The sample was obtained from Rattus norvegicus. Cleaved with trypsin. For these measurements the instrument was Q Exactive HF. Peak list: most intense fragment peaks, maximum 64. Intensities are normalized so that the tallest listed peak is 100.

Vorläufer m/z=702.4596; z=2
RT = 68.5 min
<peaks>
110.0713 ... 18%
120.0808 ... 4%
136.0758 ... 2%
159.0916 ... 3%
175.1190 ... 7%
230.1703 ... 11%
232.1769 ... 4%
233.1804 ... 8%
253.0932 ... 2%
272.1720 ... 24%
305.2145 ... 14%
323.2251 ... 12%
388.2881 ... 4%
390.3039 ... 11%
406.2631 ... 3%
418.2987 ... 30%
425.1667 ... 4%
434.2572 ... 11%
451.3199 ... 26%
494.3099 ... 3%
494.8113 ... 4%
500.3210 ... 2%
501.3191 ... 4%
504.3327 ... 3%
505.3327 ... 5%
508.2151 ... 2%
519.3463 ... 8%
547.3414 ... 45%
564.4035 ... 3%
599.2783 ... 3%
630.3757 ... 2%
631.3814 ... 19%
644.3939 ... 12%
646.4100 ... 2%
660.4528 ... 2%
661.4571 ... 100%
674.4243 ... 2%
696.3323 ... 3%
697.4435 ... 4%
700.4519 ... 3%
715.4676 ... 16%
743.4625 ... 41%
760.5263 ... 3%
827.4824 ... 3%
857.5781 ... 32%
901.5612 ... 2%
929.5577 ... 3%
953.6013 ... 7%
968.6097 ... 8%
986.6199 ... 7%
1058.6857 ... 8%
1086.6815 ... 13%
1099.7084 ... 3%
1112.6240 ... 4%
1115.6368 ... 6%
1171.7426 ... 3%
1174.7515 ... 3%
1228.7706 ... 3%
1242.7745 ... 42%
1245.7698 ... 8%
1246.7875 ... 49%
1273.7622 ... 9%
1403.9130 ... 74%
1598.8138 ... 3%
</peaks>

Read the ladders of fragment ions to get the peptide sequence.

For precursor m/z 702.4596 and charge 2+: neutral mass 1402.905 Da.

Starting from water plus a proton (19.018), the y series reads from the C-terminus:
y1 451.3199: +432.3021 = K(+304.21)
y2 564.4035: +113.0836 = L/I
y3 661.4571: +97.0536 = P
y4 760.5263: +99.0692 = V
y5 857.5781: +97.0518 = P
y6 986.6199: +129.0418 = E
Last y ion to MH+: 417.29 = L/I with the terminal +304.21

b-ion series, N-terminus onward, starting at 1.007 (a proton):
b1 418.2987: +417.2914 = L/I with the terminal +304.21
b2 547.3414: +129.0427 = E
b3 644.3939: +97.0525 = P
b4 743.4625: +99.0686 = V
b6 953.6013: +210.1388 = a gap that may be L/I + P (this step gives no order)
MH+ minus water minus the last b ion: 432.30 = K(+304.21)

Match: (tmtpro)-LEPVPLK(tmtpro), calculated mass 1402.904 Da. The masses do not tell L from I, so that choice is not read from the ladders.

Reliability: confident, 99%
Fragment matches:
451.3199 → y1
564.4035 → y2
661.4571 → y3
760.5263 → y4
857.5781 → y5
986.6199 → y6
418.2987 → b1
547.3414 → b2
644.3939 → b3
743.4625 → b4
953.6013 → b6
968.6097 → y6-H2O
390.3039 → a1
519.3463 → a2
715.4676 → a4
1403.9130 → prec
305.2145 → whole tag